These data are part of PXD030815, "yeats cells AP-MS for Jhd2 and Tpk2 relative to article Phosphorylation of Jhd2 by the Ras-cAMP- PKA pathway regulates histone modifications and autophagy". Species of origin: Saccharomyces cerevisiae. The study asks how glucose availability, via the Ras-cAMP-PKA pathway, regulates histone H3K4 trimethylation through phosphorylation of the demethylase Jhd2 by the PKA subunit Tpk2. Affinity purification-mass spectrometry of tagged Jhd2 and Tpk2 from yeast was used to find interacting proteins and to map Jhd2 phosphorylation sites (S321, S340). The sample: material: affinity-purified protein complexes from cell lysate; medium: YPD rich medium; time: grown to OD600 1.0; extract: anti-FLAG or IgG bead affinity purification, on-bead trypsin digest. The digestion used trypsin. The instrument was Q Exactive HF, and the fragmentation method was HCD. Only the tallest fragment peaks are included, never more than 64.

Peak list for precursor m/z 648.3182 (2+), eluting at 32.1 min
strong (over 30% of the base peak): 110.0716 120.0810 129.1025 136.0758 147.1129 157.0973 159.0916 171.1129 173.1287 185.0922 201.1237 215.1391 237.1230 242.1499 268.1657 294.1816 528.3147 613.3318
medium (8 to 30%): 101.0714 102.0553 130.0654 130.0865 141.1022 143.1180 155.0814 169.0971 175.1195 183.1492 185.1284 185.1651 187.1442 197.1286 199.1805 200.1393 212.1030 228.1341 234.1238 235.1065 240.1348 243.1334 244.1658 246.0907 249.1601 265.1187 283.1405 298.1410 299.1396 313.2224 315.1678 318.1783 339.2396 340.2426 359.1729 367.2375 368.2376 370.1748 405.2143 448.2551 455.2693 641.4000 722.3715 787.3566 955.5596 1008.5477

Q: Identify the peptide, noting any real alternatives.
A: SPNFQADIEFK [firm]

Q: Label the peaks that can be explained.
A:
immonium F	120.0810
y1-18	129.1025
y2	294.1816
y1	147.1129
a2	157.0973
b2	185.0922
y1-17	130.0865
immonium Q	101.0714
y6	722.3715
immonium E	102.0553
y3-18	405.2143